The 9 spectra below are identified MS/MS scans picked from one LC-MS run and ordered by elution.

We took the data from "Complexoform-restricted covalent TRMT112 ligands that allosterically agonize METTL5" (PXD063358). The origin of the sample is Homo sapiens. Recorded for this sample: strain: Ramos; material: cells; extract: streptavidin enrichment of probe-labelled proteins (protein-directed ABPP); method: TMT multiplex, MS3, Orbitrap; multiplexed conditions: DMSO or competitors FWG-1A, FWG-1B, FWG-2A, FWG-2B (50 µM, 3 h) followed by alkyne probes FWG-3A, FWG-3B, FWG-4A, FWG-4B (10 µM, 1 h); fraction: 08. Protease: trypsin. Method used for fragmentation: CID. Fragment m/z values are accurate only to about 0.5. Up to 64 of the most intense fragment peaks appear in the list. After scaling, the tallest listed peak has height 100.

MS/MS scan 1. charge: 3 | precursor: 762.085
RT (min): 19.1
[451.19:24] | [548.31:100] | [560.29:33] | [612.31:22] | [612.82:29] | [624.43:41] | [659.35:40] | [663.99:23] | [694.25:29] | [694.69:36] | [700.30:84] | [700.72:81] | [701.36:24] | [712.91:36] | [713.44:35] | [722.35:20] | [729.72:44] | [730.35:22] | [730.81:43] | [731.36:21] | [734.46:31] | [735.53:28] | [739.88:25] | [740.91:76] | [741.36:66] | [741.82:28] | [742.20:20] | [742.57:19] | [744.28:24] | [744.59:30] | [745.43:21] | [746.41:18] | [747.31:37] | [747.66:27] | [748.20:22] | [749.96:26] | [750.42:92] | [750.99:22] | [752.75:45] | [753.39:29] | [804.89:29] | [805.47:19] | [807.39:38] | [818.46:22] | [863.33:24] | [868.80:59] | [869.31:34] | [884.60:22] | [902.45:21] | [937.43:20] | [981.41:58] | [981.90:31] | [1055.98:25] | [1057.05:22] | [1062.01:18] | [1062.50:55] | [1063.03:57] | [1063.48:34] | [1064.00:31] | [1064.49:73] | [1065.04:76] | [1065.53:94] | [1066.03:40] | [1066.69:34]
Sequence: [TMTpro]-AGSQLGPGYQHHAQPK[TMTpro]
Certainty: 90%
Calculated mass: 2283.2369 Da
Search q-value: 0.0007
From protein: Kinesin-like protein KIF23 (KIF23, Q02241)
Stretches of unproven order: A1-G6, P7-H11
Peak identities: y1 at 451.19; y2 at 548.31; b11²⁺ at 700.72; y4-NH3 at 730.35; y4 at 747.31; b13²⁺ at 804.89; b6 at 818.46; b14²⁺ at 868.80; y5 at 884.60

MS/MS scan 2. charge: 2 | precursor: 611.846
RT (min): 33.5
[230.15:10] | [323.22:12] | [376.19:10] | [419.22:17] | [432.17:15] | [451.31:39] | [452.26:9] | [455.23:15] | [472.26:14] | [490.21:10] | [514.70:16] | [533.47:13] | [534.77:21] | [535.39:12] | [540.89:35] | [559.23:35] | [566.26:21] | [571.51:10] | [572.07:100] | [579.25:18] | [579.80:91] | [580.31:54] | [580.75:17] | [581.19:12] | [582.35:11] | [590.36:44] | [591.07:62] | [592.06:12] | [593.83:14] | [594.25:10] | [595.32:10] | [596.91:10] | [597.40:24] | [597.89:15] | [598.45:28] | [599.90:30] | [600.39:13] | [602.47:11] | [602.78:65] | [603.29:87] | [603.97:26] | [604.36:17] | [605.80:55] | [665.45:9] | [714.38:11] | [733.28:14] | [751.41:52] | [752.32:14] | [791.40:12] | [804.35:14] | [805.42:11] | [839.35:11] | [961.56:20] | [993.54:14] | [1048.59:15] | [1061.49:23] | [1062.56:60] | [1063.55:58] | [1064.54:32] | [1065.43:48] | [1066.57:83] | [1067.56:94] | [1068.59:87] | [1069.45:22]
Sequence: [TMTpro]-NANFPLSR
Certainty: 90%
Calculated mass: 1221.6791 Da
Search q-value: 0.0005
From protein: Transmembrane protein 131-like (TMEM131L, A2VDJ0)
Stretches of unproven order: N3-F4, P5-L6
Peak identities: b1 at 419.22; y4-NH3 at 455.23; y4 or b2-H2O at 472.26; b2 at 490.21; precursor-H2O²⁺ at 602.78; y6 or b4-H2O at 733.28; b4 at 751.41; b4 iso1 at 752.32; y7 at 804.35; b6 at 961.56; b7 at 1048.59

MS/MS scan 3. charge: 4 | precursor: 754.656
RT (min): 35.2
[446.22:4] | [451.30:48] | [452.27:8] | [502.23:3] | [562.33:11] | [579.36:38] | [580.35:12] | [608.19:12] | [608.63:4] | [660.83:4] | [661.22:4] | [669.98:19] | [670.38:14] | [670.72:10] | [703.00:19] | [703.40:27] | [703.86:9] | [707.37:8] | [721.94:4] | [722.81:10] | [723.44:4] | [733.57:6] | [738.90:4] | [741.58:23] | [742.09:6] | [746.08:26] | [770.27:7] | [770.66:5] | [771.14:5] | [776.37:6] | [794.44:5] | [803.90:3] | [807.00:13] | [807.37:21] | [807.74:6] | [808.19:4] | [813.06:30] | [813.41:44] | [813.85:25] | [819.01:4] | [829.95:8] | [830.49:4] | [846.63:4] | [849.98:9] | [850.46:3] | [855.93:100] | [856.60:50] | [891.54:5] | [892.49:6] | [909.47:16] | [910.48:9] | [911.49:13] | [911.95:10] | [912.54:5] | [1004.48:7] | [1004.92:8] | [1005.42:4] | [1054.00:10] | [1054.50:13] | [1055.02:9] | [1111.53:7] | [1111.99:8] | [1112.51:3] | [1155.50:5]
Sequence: [TMTpro]-HK[TMTpro]EPGSGSGGGVYWVDSQQK[TMTpro]
Certainty: 99%
Calculated mass: 3014.6032 Da
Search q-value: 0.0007
From protein: Exosome complex component RRP40 (EXOSC3, Q9NQT5)
Stretches of unproven order: H1-V12
Peak identities: y1 at 451.30; y1 iso1 at 452.27; y2-NH3 at 562.33; y2 at 579.36; y2 iso1 at 580.35; b13³⁺ at 608.19; b15³⁺ at 703.40; y3 at 707.37; b16³⁺ at 741.58; y4 at 794.44; b18³⁺ at 813.41; b12²⁺ at 829.95; a2 at 846.63; b19³⁺ at 855.93; b2-H2O at 856.60; y5-H2O at 891.54; y5-NH3 at 892.49; y5 at 909.47; y5 iso1 at 910.48; b13²⁺ at 911.49; b14²⁺ at 1004.92; b15²⁺ at 1054.50; b16²⁺ at 1111.53

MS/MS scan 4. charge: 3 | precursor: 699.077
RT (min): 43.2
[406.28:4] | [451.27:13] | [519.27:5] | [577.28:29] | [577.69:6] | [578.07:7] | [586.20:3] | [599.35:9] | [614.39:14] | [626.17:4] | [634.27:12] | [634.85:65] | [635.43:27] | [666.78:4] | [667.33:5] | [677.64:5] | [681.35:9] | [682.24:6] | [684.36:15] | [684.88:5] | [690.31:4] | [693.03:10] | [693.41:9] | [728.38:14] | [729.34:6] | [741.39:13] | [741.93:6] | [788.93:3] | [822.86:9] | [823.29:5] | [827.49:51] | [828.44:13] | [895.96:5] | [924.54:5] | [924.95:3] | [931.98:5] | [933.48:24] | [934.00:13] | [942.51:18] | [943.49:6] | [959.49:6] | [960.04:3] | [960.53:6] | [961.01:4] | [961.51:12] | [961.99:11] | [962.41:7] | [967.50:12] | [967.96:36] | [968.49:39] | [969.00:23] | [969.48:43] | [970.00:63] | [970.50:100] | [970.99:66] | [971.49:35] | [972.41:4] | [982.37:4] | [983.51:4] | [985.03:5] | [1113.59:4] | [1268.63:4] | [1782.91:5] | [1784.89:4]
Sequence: [TMTpro]-TLSK[TMTpro]DDVNYK[TMTpro]
Certainty: 99%
Calculated mass: 2094.2143 Da
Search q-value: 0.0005
From protein: Phosphatidylserine synthase 1 (PTDSS1, P48651)
Stretches of unproven order: S3-D5
Peak identities: b1 at 406.28; y1 at 451.27; b2 at 519.27; b5²⁺ at 577.28; y2 at 614.39; b6²⁺ at 634.85; b7²⁺ at 684.36; precursor-H2O³⁺ at 693.03; y3 at 728.38; y3 iso1 at 729.34; b8²⁺ at 741.39; y8²⁺ at 788.93; b9²⁺ at 822.86; y4 at 827.49; y4 iso1 at 828.44; y5-H2O at 924.54; y5 at 942.51; y5 iso1 at 943.49; b6 at 1268.63

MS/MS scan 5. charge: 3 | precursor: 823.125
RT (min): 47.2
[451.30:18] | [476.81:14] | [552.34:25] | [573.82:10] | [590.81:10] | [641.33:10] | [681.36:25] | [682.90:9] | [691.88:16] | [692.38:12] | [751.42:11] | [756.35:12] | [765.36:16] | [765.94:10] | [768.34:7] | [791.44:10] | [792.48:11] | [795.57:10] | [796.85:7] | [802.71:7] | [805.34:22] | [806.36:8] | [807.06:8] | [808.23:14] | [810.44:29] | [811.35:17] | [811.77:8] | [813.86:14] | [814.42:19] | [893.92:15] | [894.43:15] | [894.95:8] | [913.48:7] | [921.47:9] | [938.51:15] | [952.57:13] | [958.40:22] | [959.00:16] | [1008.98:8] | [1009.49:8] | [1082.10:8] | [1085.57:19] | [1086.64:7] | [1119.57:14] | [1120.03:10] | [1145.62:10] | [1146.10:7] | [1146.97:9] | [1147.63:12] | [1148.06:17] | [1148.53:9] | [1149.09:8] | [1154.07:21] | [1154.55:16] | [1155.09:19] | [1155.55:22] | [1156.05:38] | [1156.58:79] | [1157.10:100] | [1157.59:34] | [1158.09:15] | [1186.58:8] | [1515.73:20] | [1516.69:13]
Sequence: [TMTpro]-NTK[TMTpro]PMTTFQEETK[TMTpro]
Certainty: 99%
Calculated mass: 2466.3610 Da
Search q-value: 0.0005
From protein: Mitochondrial nucleoid-associated protein 1 (MTNAP1, Q9BSJ5)
Stretches of unproven order: N1-K3, P4-M5
Peak identities: y1 at 451.30; b3²⁺ at 476.81; y2 at 552.34; b5²⁺ at 590.81; b6²⁺ at 641.33; y3 at 681.36; b7-H2O²⁺ at 682.90; b7²⁺ at 691.88; b8²⁺ at 765.36; y4-H2O at 792.48; y4 at 810.44; y4 iso1 at 811.35; b10²⁺ at 893.92; y5-NH3 at 921.47; y5 at 938.51; b3 at 952.57; b11²⁺ at 958.40; b12²⁺ at 1009.49; y6 at 1085.57; y6 iso1 at 1086.64; y7 at 1186.58; y10 at 1515.73; y10 iso1 at 1516.69

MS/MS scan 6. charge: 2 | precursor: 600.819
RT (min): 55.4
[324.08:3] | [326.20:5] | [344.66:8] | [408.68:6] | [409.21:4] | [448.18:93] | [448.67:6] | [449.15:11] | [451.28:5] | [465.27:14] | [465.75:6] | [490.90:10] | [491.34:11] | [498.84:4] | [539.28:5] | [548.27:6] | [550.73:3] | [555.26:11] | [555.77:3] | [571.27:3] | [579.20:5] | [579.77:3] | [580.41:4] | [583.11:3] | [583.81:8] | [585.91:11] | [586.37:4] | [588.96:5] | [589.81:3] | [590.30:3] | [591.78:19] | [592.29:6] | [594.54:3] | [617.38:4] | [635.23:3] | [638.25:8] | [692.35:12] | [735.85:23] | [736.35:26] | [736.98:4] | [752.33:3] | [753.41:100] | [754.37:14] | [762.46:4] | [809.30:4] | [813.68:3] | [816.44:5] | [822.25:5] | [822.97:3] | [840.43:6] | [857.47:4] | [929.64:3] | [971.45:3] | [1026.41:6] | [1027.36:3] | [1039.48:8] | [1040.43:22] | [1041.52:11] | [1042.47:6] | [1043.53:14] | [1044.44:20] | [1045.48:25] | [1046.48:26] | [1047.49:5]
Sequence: [TMTpro]-SFVDSWR
Certainty: 98%
Calculated mass: 1199.6260 Da
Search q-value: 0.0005
From protein: ATR-interacting protein (ATRIP, Q8WXE1)
Stretches of unproven order: V3-D4, W6-R7
Peak identities: y3 at 448.18; b2 at 539.28; precursor-H2O²⁺ at 591.78; b4 at 753.41; b4 iso1 at 754.37; y6 at 809.30; b5 at 840.43

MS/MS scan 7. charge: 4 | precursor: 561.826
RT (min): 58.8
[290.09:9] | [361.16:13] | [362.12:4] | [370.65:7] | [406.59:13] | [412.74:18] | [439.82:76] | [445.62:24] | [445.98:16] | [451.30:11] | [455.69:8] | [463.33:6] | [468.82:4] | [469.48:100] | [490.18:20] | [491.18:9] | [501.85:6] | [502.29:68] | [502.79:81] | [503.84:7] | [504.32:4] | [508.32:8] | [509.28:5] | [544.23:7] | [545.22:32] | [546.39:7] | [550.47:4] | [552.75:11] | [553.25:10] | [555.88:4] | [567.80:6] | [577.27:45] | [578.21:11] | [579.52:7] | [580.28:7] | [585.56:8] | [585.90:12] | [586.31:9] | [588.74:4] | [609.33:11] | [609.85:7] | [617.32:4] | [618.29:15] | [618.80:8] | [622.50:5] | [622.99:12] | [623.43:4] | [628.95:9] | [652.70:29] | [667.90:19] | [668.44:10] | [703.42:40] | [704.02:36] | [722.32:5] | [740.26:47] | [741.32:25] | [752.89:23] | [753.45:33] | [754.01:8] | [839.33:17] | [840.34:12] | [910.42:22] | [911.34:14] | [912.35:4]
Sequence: [TMTpro]-K[TMTpro]LGVQTVAVYSEADR
Certainty: 99%
Calculated mass: 2243.2771 Da
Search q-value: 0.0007
From protein: Methylcrotonoyl-CoA carboxylase subunit alpha, mitochondrial (MCCC1, Q96RQ3)
Stretches of unproven order: K1-Q5, D14-R15
Peak identities: y2 at 290.09; y3 at 361.16; y3 iso1 at 362.12; y6²⁺ at 370.65; y8²⁺ at 455.69; y4 at 490.18; y4 iso1 at 491.18; y10²⁺ at 555.88; y5 at 577.27; y5 iso1 at 578.21; b6²⁺ at 618.29; b7²⁺ at 667.90; b8²⁺ at 703.42; y6-H2O at 722.32; y6 at 740.26; y6 iso1 at 741.32; b9²⁺ at 753.45; y7 at 839.33; y7 iso1 at 840.34; y8 at 910.42; y8 iso1 at 911.34

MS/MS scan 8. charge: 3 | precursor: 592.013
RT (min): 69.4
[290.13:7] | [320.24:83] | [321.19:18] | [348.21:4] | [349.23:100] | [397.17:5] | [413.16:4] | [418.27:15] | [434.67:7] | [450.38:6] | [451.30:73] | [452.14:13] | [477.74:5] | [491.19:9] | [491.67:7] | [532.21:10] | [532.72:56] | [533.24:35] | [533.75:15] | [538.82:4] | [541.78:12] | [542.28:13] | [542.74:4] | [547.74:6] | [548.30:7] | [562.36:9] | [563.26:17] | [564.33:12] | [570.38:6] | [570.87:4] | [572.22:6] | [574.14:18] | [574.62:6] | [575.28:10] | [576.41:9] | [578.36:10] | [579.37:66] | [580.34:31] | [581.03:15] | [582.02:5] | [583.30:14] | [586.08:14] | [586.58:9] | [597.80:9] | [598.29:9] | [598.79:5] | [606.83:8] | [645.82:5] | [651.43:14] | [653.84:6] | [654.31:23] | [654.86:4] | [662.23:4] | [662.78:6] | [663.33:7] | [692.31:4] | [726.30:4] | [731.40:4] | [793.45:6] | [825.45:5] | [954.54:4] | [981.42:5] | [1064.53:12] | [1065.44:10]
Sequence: [TMTpro]-SLSM[Oxidation]ELTIQK[TMTpro]
Certainty: 90%
Calculated mass: 1773.0203 Da
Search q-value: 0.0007
From protein: Centromere/kinetochore protein zw10 homolog (ZW10, O43264)
Stretches of unproven order: S1-L6
Peak identities: y1 at 451.30; y1 iso1 at 452.14; b6²⁺ at 491.19; b7-H2O²⁺ at 532.72; b7²⁺ at 542.28; y2-NH3 at 562.36; y2 at 579.37; y2 iso1 at 580.34; precursor-H2O³⁺ at 586.08; b8²⁺ at 598.29; y4 at 793.45; b6 at 981.42; b7-H2O at 1064.53; b7-H2O iso1 at 1065.44

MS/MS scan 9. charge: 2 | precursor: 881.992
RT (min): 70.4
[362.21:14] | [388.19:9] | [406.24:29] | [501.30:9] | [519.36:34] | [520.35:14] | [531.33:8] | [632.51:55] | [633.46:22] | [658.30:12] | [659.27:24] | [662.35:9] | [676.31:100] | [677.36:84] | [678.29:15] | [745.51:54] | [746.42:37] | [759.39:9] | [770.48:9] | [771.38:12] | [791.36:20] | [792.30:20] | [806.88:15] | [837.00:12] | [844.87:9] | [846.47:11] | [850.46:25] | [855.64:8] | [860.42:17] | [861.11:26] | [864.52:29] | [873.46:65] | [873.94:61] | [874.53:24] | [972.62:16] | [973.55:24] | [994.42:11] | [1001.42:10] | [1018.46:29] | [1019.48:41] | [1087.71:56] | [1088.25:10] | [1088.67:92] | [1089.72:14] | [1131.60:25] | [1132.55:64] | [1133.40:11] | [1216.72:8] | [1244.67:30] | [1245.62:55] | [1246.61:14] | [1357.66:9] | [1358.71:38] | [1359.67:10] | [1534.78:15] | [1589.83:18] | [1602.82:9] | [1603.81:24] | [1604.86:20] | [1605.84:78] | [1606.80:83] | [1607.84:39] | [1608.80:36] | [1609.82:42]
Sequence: [TMTpro]-TILLQVDQNC[Carbamidomethyl]VR
Certainty: 99%
Calculated mass: 1761.9732 Da
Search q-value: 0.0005
From protein: UV radiation resistance-associated gene protein (UVRAG, Q9P2Y5)
Stretches of unproven order: Q5-V6, Q8-R12
Peak identities: b1 at 406.24; b2-H2O at 501.30; b2 at 519.36; b2 iso1 at 520.35; y4-NH3 at 531.33; b3 at 632.51; b3 iso1 at 633.46; y5-H2O at 658.30; y5-NH3 at 659.27; y5 at 676.31; b4 at 745.51; y6 at 791.36; b5-H2O at 855.64; precursor-NH3²⁺ at 873.94; b6 at 972.62; y8-NH3 at 1001.42; y8 at 1018.46; b7 at 1087.71; y9 at 1131.60; y10 at 1244.67; y11 at 1357.66